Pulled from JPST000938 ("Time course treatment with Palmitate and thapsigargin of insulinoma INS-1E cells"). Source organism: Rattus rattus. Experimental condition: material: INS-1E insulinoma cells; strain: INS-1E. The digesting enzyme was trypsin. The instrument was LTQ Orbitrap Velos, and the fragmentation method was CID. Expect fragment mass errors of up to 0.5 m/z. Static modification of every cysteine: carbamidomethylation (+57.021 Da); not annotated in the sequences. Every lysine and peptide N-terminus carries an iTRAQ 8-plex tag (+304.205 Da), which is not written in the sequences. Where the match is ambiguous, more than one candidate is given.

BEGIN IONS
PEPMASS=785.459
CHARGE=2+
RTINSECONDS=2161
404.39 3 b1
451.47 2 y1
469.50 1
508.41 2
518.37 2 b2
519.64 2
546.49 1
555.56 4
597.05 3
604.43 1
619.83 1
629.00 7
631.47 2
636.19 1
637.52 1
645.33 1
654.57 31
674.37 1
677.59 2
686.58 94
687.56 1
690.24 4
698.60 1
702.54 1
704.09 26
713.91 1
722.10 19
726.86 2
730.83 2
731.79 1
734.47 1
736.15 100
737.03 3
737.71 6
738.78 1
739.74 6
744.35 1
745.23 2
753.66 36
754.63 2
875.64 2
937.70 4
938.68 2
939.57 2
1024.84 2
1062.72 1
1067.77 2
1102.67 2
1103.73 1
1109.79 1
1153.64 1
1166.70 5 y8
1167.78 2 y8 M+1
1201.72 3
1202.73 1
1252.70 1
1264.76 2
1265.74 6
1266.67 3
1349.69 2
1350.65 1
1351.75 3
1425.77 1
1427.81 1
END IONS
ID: VNLAM[+15.9949]NVGK
ID confidence: 90%
Alternatives: none close
Modifications: oxidation on M5
Elemental formula: C54[13C]14H120N18[15N]2O19S
Theoretical neutral mass: 1568.9170 Da
Bonds covered: 3 of 8
Measured neutral mass: 1568.903 Da